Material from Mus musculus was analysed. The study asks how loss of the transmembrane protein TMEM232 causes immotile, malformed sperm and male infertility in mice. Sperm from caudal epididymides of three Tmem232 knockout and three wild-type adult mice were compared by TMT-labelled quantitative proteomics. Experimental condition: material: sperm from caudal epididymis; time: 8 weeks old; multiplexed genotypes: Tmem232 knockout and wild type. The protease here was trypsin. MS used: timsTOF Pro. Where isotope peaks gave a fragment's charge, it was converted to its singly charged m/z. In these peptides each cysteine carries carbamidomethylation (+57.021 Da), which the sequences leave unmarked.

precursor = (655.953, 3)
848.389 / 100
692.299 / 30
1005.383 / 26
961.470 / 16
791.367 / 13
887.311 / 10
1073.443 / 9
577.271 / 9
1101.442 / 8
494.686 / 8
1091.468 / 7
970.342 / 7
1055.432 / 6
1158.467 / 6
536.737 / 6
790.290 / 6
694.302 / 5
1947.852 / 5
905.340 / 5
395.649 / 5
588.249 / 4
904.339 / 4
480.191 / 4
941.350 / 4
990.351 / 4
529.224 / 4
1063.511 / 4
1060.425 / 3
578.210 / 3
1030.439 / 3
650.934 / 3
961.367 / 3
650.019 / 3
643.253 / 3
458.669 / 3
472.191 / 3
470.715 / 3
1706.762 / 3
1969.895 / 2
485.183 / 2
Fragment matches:
| m/z | ion |
|---|---|
| 577.271 | y4 |
| 692.299 | y5 +D |
| 791.367 | y6 +V |
| 848.389 | y7 +G |
| 961.470 | y8 +L |
| 578.210 | b4 |
| 790.290 | b6 +PD |
| 395.649 | b6(2+) |
| 904.339 | b7 +N |
| 1005.383 | b8 +T |
| 588.249 | b10(2+) +LG |
| 887.311 | b7-17 |
| 494.686 | b8-17(2+) |
| 1101.442 | b9-17 |
| 1158.467 | b10-17 |
Hits:
1. TCRCPDNTLGVDCIER, 0.99
Modified residues: only the fixed ones
Molecular formula: C76H128N26O29S3
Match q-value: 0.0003
From protein: Nidogen-1 (Nid1, P10493)
Measured neutral mass: 1964.837 Da
Order taken from the database: T1-C4, P5-D6, C13-R16